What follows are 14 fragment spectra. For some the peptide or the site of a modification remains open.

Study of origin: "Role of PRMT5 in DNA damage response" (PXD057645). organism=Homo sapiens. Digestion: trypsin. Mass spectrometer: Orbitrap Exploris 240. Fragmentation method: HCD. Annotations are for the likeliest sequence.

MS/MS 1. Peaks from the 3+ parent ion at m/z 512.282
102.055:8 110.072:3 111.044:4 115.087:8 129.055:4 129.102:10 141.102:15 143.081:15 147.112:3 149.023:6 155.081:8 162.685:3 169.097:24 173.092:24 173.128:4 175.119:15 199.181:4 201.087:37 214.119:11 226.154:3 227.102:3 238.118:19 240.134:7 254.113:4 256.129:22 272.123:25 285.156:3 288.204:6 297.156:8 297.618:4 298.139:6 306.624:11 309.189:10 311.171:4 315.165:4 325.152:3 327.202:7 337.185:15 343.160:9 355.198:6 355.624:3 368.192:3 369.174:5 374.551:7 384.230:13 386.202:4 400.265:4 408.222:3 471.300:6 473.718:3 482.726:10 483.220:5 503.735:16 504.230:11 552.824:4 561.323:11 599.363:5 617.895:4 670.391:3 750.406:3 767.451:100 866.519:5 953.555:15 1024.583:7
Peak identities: 175.119 [y1 +R], 400.265 [y3 +PK], 471.300 [y4 +A], 599.363 [y5 +Q], 670.391 [y6 +A], 767.451 [y7 +P], 384.230 [y7^2], 866.519 [y8 +V], 953.555 [y9 +S], 1024.583 [y10 +A], 561.323 [y11^2 +P], 201.087 [b2 +AQ[Deamidated]], 272.123 [b3 +A], 343.160 [b4 +A], 254.113 [b3-18], 325.152 [b4-18], 173.092 [a2], 315.165 [a4], 115.087 [int. AA-28], 141.102 [int. AP-28], 143.081 [int. AA], 169.097 [int. AP], 214.119 [int. AAA], 226.154 [int. PK], 238.118 [int. PAS-18], 240.134 [int. AAP], 256.129 [int. PAS], 297.156 [int. PAQ], 311.171 [int. AAAP], 355.198 [int. PASV], 368.192 [int. PAQA]
Candidate: AQ[Deamidated]AAAPASVPAQAPKR
Chance of being right: 0.98
Mods: deamidation on Q2 | Backbone bonds with an ion: 13 of 15 | Protein match: Large ribosomal subunit protein eL29 (RPL29, P47914) | Residues: 135-150

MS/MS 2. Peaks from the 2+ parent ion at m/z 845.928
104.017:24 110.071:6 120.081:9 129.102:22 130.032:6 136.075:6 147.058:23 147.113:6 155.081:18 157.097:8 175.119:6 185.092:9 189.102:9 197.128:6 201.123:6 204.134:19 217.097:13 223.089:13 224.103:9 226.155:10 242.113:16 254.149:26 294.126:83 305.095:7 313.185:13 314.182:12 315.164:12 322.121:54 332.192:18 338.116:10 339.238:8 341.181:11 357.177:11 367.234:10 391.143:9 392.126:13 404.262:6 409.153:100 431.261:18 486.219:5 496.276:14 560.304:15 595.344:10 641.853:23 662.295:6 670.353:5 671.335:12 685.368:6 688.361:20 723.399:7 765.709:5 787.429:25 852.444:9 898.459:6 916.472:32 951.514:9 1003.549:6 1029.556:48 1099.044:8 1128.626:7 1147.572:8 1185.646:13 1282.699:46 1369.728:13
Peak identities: 147.113 [y1 +K], 204.134 [y2 +G], 332.192 [y3 +Q], 431.261 [y4 +V], 560.304 [y5 +E], 688.361 [y6 +Q], 787.429 [y7 +V], 916.472 [y8 +E], 1029.556 [y9 +I], 1128.626 [y10 +V], 1185.646 [y11 +G], 1282.699 [y12 +P], 641.853 [y12^2], 1369.728 [y13 +S], 685.368 [y13^2], 322.121 [b2 +C[Propionamide]F], 409.153 [b3 +S], 662.295 [b6 +PGV], 129.102 [y1-18], 314.182 [y3-18], 315.164 [y3-17], 670.353 [y6-18], 671.335 [y6-17], 898.459 [y8-18], 391.143 [b3-18], 147.058 [a1], 294.126 [a2], 155.081 [int. PG], 157.097 [int. GV], 185.092 [int. SP], 224.103 [int. SPG-18], 242.113 [int. SPG], 254.149 [int. PGV], 341.181 [int. SPGV], 357.177 [int. EVQ], 367.234 [int. PGVI], 486.219 [int. EVQE], 496.276 [int. PGVIE], 595.344 [int. PGVIEV], 120.081 [imm. F]
Candidate: C[Propionamide]FSPGVIEVQEVQGK
Chance of being right: 0.70
Also possible: something unlisted (0.30)

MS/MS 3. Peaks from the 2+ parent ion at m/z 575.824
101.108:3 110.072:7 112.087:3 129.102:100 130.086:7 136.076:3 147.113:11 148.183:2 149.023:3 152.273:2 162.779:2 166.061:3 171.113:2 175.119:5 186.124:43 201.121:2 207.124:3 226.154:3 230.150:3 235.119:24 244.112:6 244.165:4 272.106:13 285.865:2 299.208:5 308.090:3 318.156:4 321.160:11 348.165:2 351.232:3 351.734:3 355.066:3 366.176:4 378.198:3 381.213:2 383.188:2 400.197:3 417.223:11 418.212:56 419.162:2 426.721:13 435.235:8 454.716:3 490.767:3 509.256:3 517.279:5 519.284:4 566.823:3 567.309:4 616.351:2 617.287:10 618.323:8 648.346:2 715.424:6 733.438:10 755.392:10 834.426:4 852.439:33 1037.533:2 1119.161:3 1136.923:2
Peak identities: 147.113 [y1 +K], 321.160 [y2 +C[Propionamide]], 418.212 [y3 +P], 517.279 [y4 +V], 618.323 [y5 +T], 755.392 [y6 +H], 378.198 [y6^2], 852.439 [y7 +P], 426.721 [y7^2], 490.767 [y8^2 +K], 519.284 [y9^2 +G], 171.113 [b2 +IG], 299.208 [b3 +K], 733.438 [b7], 129.102 [y1-18], 130.086 [y1-17], 834.426 [y7-18], 616.351 [b6-18], 715.424 [b7-18], 566.823 [prec-18^2], 567.309 [prec-17^2], 186.124 [int. GK], 201.121 [int. TV], 207.124 [int. PH-28], 226.154 [int. KP], 235.119 [int. PH], 244.112 [int. PC[Propionamide]-28], 272.106 [int. PC[Propionamide]], 435.235 [int. PHTV], 101.108 [imm. K], 110.072 [imm. H]
Candidate: IGKPHTVPC[Propionamide]K
Chance of being right: 0.90
Mods: propionamide on C9 | Backbone bonds with an ion: 9 of 9 | Protein match: Small ribosomal subunit protein uS5 (RPS2, P15880) | Residues: 174-183

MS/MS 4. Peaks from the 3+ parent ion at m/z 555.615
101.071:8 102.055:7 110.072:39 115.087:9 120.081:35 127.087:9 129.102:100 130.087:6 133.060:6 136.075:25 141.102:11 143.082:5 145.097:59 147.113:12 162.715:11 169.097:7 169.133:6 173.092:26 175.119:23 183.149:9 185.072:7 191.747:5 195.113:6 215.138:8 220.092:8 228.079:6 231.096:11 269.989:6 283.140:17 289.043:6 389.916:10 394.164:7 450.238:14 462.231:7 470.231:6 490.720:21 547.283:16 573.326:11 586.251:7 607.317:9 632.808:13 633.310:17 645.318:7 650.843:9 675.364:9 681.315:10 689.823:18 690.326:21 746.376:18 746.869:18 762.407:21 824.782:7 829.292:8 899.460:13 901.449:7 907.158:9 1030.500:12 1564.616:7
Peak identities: 175.119 [y1 +R], 547.283 [y5], 762.407 [y7 +SK], 899.460 [y8 +H], 450.238 [y8^2], 1030.500 [y9 +M], 632.808 [y11^2 +SF], 689.823 [y12^2 +N], 746.376 [y13^2 +L], 173.092 [b2 +TA], 681.315 [y12-17^2], 145.097 [a2], 462.231 [int. LNSF], 102.055 [imm. E], 110.072 [imm. H], 120.081 [imm. F], 633.310 [y11^2 iso1], 690.326 [y12^2 iso1]
Candidate: TALNSFMHSKEATAR with an M+1 precursor
Chance of being right: 0.99
Mods: none | Backbone bonds with an ion: 8 of 14 | Protein match: Ribosome quality control complex subunit NEMF (NEMF, O60524) | Residues: 1028-1042

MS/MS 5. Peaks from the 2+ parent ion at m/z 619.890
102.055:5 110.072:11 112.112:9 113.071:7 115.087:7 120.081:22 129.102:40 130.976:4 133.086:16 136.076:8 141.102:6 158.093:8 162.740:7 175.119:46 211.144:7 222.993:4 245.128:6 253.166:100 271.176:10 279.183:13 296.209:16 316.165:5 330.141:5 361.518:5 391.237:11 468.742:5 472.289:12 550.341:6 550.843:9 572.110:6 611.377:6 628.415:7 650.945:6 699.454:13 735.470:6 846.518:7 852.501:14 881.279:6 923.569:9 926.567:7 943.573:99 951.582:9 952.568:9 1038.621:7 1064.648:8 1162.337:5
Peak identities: 175.119 [y1 +R], 628.415 [y6], 699.454 [y7 +A], 846.518 [y8 +F], 943.573 [y9 +P], 472.289 [y9^2], 550.341 [y10^2 +R], 296.209 [b2 +[Delta:H(2)C(2)]-IR], 611.377 [b5 +PFA], 391.237 [b7^2 +VA], 852.501 [b8 +A], 951.582 [b9 +V], 1064.648 [b10 +L], 158.093 [y1-17], 271.176 [y2-17], 279.183 [b2-17], 112.112 [a1], 245.128 [int. PF], 316.165 [int. PFA], 120.081 [imm. F]
Candidate: [Delta:H(2)C(2)]-IRPFAVAAVLR
Chance of being right: 0.85
Also possible: something unlisted (0.15)
Mods: an acetaldehyde adduct on the N-terminus | Backbone bonds with an ion: 9 of 10 | Protein match: Phenylalanine--tRNA ligase beta subunit (FARSB, Q9NSD9) | Residues: 117-127

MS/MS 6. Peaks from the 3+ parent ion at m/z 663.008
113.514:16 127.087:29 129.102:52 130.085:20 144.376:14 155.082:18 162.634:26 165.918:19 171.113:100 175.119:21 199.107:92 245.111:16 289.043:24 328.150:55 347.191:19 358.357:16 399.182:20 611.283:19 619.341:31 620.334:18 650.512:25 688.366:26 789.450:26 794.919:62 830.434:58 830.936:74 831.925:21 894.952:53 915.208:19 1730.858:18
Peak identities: 347.191 [y3 +AEK], 619.341 [y6 +GSK], 789.450 [y8 +GI], 688.366 [y14^2], 794.919 [y17^2 +GGV], 830.434 [y18^2 +A], 894.952 [y19^2 +E], 199.107 [b2 +[Delta:H(2)C(2)]-TA], 328.150 [b3 +E], 399.182 [b4 +A], 129.102 [y1-18], 130.085 [y1-17], 171.113 [a2], 830.936 [y18^2 iso1]
Candidate: [Delta:H(2)C(2)]-TAEAGGVTGKGQDGIGSKAEK
Chance of being right: 0.35
Also possible: something unlisted (0.65)

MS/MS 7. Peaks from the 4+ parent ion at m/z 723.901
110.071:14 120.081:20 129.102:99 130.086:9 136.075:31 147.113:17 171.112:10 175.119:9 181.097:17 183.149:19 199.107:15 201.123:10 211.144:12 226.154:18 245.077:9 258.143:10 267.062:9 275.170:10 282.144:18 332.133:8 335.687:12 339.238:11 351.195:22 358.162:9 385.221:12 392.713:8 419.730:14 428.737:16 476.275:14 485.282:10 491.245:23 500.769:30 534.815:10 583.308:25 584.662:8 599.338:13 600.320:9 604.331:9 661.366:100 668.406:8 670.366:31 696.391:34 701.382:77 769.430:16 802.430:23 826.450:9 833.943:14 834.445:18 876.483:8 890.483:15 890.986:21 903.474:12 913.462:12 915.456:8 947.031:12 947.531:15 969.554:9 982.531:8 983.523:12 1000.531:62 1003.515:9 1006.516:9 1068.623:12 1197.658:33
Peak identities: 147.113 [y1 +K], 275.170 [y2 +Q], 491.245 [y4 +SE], 604.331 [y5 +I], 701.382 [y6 +P], 351.195 [y6^2], 802.430 [y7 +T], 903.474 [y8 +T], 1000.531 [y9 +P], 500.769 [y9^2], 226.154 [b2 +KP], 339.238 [b3 +L], 670.366 [b6 +PD[Dehydrated]H], 335.687 [b6^2], 769.430 [b7 +V], 385.221 [b7^2], 428.737 [b8^2 +S], 969.554 [b9 +I], 485.282 [b9^2], 1068.623 [b10 +V], 534.815 [b10^2], 1197.658 [b11 +E], 599.338 [b11^2], 833.943 [b15^2], 890.483 [b16^2 +I], 947.031 [b17^2 +L], 129.102 [y1-18], 130.086 [y1-17], 258.143 [y2-17], 392.713 [y7-18^2], 982.531 [y9-18], 419.730 [b8-18^2], 476.275 [b9-18^2], 171.112 [int. PT-28], 181.097 [int. PT-18], 183.149 [int. PL-28], 199.107 [int. PT], 201.123 [int. SI], 211.144 [int. PL], 245.077 [int. DE], 332.133 [int. PD[Dehydrated]H], 358.162 [int. DEI], 583.308 [int. PKDEI], 696.391 [int. PKDEIL], 110.071 [imm. H], 834.445 [b15^2 iso1], 890.986 [b16^2 iso1], 947.531 [b17^2 iso1]
Candidate: KPLPD[Dehydrated]HVSIVEPKDEILPTTPISEQK
Chance of being right: 0.85
Also possible: something unlisted (0.15)
Mods: dehydration on D5 | Backbone bonds with an ion: 18 of 25 | Protein match: Small ribosomal subunit protein uS3 (RPS3, P23396) | Residues: 202-227

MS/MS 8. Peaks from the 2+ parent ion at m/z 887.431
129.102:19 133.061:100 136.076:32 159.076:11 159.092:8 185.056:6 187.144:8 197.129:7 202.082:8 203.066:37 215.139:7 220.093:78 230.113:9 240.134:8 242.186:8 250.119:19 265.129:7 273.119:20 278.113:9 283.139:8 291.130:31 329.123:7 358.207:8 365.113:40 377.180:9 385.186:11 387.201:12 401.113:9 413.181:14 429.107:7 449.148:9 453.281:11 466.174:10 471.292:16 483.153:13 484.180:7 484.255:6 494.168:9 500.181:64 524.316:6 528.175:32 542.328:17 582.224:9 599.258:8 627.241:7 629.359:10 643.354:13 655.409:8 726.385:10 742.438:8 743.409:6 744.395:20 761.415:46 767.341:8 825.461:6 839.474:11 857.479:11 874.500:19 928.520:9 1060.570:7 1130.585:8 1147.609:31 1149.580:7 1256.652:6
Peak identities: 133.061 [y1 +N], 220.093 [y2 +S], 291.130 [y3 +A], 761.415 [y7], 874.500 [y8 +I], 1060.570 [y9 +W], 1147.609 [y10 +S], 365.113 [b3 +VC[Trioxidation]N], 528.175 [b4 +Y], 627.241 [b5 +V], 202.082 [y2-18], 203.066 [y2-17], 273.119 [y3-18], 743.409 [y7-18], 857.479 [y8-17], 1130.585 [y10-17], 500.181 [a4], 159.076 [int. AS], 187.144 [int. TI-28], 197.129 [int. TI-18], 215.139 [int. TI], 230.113 [int. QT], 242.186 [int. IK], 250.119 [int. NY-28], 278.113 [int. NY], 358.207 [int. KQT], 377.180 [int. NYV], 387.201 [int. SWI], 429.107 [int. C[Trioxidation]NY], 471.292 [int. IKQT], 136.076 [imm. Y], 159.092 [imm. W]
Candidate: VC[Trioxidation]NYVSWIKQTIASN
Chance of being right: 0.85
Also possible: something unlisted (0.15)
Mods: trioxidation on C2 | Backbone bonds with an ion: 9 of 14 | Protein match: Serine protease 1 (PRSS1, P00760) | Residues: 232-246

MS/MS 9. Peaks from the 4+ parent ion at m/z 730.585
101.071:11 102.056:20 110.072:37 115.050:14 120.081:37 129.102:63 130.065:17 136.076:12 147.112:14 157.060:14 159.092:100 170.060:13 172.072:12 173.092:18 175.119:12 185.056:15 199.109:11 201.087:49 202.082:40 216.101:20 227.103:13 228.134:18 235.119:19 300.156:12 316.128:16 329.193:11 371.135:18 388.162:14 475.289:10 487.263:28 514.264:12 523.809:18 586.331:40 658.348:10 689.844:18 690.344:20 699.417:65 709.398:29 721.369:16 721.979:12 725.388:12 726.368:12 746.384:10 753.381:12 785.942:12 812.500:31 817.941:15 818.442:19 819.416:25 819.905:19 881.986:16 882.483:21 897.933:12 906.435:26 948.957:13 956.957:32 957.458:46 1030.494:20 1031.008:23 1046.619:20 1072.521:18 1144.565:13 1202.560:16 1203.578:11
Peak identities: 147.112 [y1 +K], 514.264 [y4 +HTE], 1072.521 [y9], 726.368 [y12^2 +LHE], 819.416 [y14^2 +SV], 906.435 [y15^2 +C[Propionamide]], 956.957 [y16^2 +T], 1030.494 [y17^2 +F], 202.082 [b2 +SN], 388.162 [b3 +W], 129.102 [y1-18], 897.933 [y15-17^2], 185.056 [b2-17], 371.135 [b3-17], 300.156 [int. EGL], 102.056 [imm. E], 110.072 [imm. H], 120.081 [imm. F], 159.092 [imm. W], 957.458 [y16^2 iso1]
Candidate: SNWEAGNTFTC[Propionamide]SVLHEGLHNHHTEK
Chance of being right: 0.40
Also possible: something unlisted (0.60)

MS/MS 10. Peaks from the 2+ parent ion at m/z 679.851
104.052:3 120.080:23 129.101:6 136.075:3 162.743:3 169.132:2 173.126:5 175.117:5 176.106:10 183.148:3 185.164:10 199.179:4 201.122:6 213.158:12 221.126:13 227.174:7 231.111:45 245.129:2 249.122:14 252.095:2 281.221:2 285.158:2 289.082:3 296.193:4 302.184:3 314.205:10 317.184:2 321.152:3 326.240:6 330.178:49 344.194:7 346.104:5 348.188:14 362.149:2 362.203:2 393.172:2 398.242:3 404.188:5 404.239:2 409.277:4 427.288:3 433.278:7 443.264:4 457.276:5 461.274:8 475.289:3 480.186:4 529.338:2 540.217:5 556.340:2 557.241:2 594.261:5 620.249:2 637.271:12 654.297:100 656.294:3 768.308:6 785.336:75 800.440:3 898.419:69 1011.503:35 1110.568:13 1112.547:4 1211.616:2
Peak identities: 175.117 [y1 +R], 557.241 [y5], 654.297 [y6 +P], 785.336 [y7 +M], 393.172 [y7^2], 898.419 [y8 +L], 1011.503 [y9 +L], 1110.568 [y10 +V], 1211.616 [y11 +T], 249.122 [b2 +FT], 348.188 [b3 +V], 461.274 [b4 +L], 540.217 [y5-17], 637.271 [y6-17], 768.308 [y7-17], 231.111 [b2-18], 330.178 [b3-18], 443.264 [b4-18], 556.340 [b5-18], 221.126 [a2], 433.278 [a4], 173.126 [int. TV-28], 185.164 [int. VL-28], 199.179 [int. LL-28], 201.122 [int. TV], 213.158 [int. VL], 227.174 [int. LL], 245.129 [int. LM], 252.095 [int. PN[Ammonia-loss]G], 296.193 [int. TVL-18], 314.205 [int. TVL], 326.240 [int. VLL], 427.288 [int. TVLL], 480.186 [int. PN[Ammonia-loss]GPM], 104.052 [imm. M], 120.080 [imm. F]
Candidate: FTVLLMPN[Ammonia-loss]GPMR
Chance of being right: 0.70
Also possible: something unlisted (0.30)

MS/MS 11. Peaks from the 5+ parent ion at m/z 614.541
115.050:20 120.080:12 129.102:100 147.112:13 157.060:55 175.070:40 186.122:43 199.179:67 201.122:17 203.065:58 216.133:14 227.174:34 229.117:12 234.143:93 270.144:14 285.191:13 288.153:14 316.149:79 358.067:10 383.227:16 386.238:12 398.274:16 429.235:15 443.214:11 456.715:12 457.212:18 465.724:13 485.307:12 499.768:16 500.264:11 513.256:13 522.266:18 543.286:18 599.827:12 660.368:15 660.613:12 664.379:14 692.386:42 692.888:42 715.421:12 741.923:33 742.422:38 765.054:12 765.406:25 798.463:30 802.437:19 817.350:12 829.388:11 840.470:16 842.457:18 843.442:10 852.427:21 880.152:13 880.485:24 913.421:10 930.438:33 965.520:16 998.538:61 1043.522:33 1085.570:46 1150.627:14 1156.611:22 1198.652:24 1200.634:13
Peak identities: 147.112 [y1 +K], 234.143 [y2 +S], 998.538 [y8], 499.768 [y8^2], 1085.570 [y9 +S], 543.286 [y9^2], 1198.652 [y10 +L], 599.827 [y10^2], 692.386 [y12^2 +GK], 741.923 [y13^2 +V], 798.463 [y14^2 +I], 880.152 [y23^3], 203.065 [b2 +SD], 316.149 [b3 +L], 429.235 [b4 +L], 842.457 [b8], 129.102 [y1-18], 216.133 [y2-18], 175.070 [a2], 288.153 [a3], 186.122 [int. GK], 199.179 [int. LL-28], 201.122 [int. LS], 227.174 [int. LL], 229.117 [int. DL], 285.191 [int. VGK], 386.238 [int. GKLS], 398.274 [int. IVGK], 765.406 [int. PWIRPD], 692.888 [y12^2 iso1], 742.422 [y13^2 iso1], 880.485 [y23^3 iso1]
Candidate: SDLLLSGRDWNTLIVGKLSPWIRPDSK with an M+2 precursor
Chance of being right: 0.95
Mods: none | Backbone bonds with an ion: 12 of 26 | Protein match: Protein arginine N-methyltransferase 5 (PRMT5, O14744) | Residues: 69-95

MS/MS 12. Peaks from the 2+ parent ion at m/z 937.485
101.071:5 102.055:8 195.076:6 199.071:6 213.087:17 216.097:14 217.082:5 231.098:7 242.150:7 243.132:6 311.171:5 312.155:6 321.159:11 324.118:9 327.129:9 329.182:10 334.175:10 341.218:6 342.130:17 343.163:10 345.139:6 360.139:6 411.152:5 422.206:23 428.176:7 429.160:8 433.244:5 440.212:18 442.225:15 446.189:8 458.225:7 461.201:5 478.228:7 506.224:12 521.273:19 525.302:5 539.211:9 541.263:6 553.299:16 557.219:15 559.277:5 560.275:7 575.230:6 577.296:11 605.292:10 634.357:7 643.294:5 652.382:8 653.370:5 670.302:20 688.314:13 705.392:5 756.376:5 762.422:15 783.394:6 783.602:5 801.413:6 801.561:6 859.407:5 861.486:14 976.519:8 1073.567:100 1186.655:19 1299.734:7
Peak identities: 321.159 [y2 +C[Propionamide]K], 422.206 [y3 +T], 521.273 [y4 +V], 634.357 [y5 +I], 705.392 [y6 +A], 762.422 [y7 +G], 861.486 [y8 +V], 976.519 [y9 +D], 1073.567 [y10 +P], 1186.655 [y11 +L], 1299.734 [y12 +L], 231.098 [b2 +ET], 360.139 [b3 +E], 575.230 [b5 +SQ], 688.314 [b6 +L], 213.087 [b2-18], 342.130 [b3-18], 429.160 [b4-18], 557.219 [b5-18], 670.302 [b6-18], 783.394 [b7-18], 102.055 [a1], 199.071 [int. ES-18], 216.097 [int. SQ], 217.082 [int. ES], 242.150 [int. QL], 311.171 [int. SQL-18], 312.155 [int. PDV], 327.129 [int. ESQ-18], 329.182 [int. SQL], 341.218 [int. VGAI], 343.163 [int. DVGA], 345.139 [int. ESQ], 440.212 [int. PDVGA], 446.189 [int. TESQ], 458.225 [int. ESQL], 553.299 [int. PDVGAI], 101.071 [imm. Q]
Candidate: ETESQLLPDVGAIVTC[Propionamide]K
Chance of being right: 0.75
Also possible: something unlisted (0.25)

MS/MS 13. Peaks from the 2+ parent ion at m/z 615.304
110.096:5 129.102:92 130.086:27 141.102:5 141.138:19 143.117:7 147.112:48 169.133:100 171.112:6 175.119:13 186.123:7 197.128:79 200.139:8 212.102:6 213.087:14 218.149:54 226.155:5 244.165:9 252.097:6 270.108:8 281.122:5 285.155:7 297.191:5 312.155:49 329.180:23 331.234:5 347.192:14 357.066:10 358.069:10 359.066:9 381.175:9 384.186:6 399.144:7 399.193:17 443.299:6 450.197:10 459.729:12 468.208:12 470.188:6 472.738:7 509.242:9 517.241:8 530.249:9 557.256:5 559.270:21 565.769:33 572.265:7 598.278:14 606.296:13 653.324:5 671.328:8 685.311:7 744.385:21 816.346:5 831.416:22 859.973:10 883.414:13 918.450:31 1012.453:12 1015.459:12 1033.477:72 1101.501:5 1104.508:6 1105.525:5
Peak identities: 147.112 [y1 +K], 218.149 [y2 +A], 347.192 [y3 +E], 559.270 [y5 +PD], 744.385 [y7 +KG], 831.416 [y8 +S], 918.450 [y9 +S], 459.729 [y9^2], 1033.477 [y10 +D], 517.241 [y10^2], 1104.508 [y11 +A], 197.128 [b2 +[Delta:H(2)C(2)]-VA], 312.155 [b3 +D], 671.328 [b7], 883.414 [b9 +PD], 1012.453 [b10 +E], 129.102 [y1-18], 130.086 [y1-17], 200.139 [y2-18], 329.180 [y3-18], 598.278 [y6-18], 1015.459 [y10-18], 381.175 [b4-18], 468.208 [b5-18], 653.324 [b7-18], 169.133 [a2], 606.296 [prec-18^2], 186.123 [int. KG], 213.087 [int. PD], 270.108 [int. GPD]
Candidate: [Delta:H(2)C(2)]-VADSSKGPDEAK
Chance of being right: 0.80
Also possible: something unlisted (0.20)

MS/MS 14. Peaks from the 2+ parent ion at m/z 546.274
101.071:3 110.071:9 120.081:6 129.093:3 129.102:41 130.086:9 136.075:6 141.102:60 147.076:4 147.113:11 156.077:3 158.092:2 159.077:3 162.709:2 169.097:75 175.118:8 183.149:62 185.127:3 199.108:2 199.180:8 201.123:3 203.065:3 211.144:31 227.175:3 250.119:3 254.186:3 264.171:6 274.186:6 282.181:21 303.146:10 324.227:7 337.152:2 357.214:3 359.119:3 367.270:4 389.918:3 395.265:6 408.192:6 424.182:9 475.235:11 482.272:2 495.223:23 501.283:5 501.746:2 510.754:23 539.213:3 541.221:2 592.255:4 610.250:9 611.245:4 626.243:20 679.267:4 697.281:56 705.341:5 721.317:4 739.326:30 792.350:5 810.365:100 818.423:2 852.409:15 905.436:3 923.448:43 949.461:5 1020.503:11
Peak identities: 147.113 [y1 +K], 408.192 [y3 +SC[Propionamide]], 495.223 [y4 +S], 610.250 [y5 +D], 697.281 [y6 +S], 810.365 [y7 +L], 923.448 [y8 +I], 1020.503 [y9 +P], 510.754 [y9^2], 169.097 [b2 +AP], 282.181 [b3 +I], 395.265 [b4 +L], 129.102 [y1-18], 130.086 [y1-17], 303.146 [y2-18], 679.267 [y6-18], 792.350 [y7-18], 905.436 [y8-18], 501.746 [y9-18^2], 264.171 [b3-18], 141.102 [a2], 254.186 [a3], 367.270 [a4], 183.149 [int. PI-28], 199.180 [int. IL-28], 201.123 [int. LS], 203.065 [int. SD], 211.144 [int. PI], 227.175 [int. IL], 324.227 [int. PIL]
Candidate: APILSDSSC[Propionamide]K
Chance of being right: 0.70
Also possible: something unlisted (0.30)